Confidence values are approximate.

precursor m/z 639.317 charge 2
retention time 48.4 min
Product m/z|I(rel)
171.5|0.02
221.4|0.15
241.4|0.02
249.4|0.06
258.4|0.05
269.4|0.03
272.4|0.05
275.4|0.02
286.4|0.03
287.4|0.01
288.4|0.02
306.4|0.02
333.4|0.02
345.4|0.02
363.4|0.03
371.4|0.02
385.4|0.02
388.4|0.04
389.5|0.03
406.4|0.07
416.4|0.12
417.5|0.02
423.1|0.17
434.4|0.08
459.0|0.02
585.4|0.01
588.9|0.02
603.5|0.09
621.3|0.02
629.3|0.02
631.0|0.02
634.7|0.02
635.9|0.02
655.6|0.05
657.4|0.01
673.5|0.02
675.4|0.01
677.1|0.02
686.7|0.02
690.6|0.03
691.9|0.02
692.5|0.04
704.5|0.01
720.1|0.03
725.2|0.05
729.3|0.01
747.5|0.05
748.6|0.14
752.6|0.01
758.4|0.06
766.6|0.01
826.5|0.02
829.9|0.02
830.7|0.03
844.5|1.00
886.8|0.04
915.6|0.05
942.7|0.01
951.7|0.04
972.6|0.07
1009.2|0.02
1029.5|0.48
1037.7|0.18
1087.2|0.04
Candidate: TFGGAPGSPSFPR
Confidence: 0.99
Formula: C58H84N16O17; Protein's organism: Pogona vitticeps; Measured neutral mass: 1276.619 Da
Fragment assignments: 221.4: a2, 249.4: b2, 272.4: y2, 288.4: b3-H2O, 306.4: b3, 363.4: b4, 406.4: a5, 416.4: b5-H2O, 417.5: b5-H2O isotope, 423.1: y8^2+, 434.4: b5, 603.5: y5, 690.6: y6, 747.5: y7, 826.5: y8-H2O, 844.5: y8, 915.6: y9, 972.6: y10, 1029.5: y11

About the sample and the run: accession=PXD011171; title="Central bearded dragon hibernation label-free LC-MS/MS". Material from Pogona vitticeps was analysed. The study profiles transcriptome and proteome changes across the hibernation season in a reptile, the central bearded dragon. Brain, heart and skeletal muscle were taken from three male animals per time point; proteomics compared late hibernation with 2 months post-arousal using label-free quantification. Enzymatic digestion was performed using trypsin. Acquired on Orbitrap Fusion Lumos. Fragments were measured at unit resolution, so match them within 0.5 m/z.